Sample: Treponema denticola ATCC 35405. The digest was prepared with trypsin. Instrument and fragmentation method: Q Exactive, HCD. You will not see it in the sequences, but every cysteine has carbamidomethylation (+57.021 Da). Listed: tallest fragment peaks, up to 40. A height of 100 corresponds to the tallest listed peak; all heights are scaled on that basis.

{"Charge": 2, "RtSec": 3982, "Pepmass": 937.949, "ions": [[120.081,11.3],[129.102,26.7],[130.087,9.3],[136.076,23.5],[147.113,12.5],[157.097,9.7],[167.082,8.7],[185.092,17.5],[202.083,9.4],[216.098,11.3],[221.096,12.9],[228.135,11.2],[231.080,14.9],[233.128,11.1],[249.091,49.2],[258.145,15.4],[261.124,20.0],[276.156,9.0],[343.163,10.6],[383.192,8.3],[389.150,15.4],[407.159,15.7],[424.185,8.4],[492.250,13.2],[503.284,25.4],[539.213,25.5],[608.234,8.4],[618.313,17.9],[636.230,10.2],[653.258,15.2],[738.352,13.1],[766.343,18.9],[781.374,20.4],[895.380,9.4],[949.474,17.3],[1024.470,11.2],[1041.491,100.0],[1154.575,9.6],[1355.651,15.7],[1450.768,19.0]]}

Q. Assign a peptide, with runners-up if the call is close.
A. M(ox)TTGISNIPYYDNLEK
Chance of being right: 99%

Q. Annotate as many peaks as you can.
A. 129.102 (y1-18); 130.087 (y1-17); 136.076 (Imm-Y); 147.113 (y1); 185.092 (b2-64); 202.083 (internal-SN); 221.096 (a2); 228.135 (internal-NI); 231.080 (b2-18); 233.128 (internal-PY-28); 249.091 (b2); 258.145 (y2-18); 261.124 (internal-PY); 276.156 (y2); 343.163 (b4-64); 389.150 (b4-18); 407.159 (b4); 424.185 (internal-PYY); 503.284 (y4); 539.213 (internal-PYYD); 618.313 (y5); 653.258 (internal-PYYDN); 766.343 (internal-PYYDNL); 781.374 (y6); 1024.470 (y8-17); 1041.491 (y8); 1154.575 (y9); 1355.651 (y11)

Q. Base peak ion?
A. Peak at m/z 1041.491, assigned y8: the last 8 residues (PYYDNLEK), charge 1+.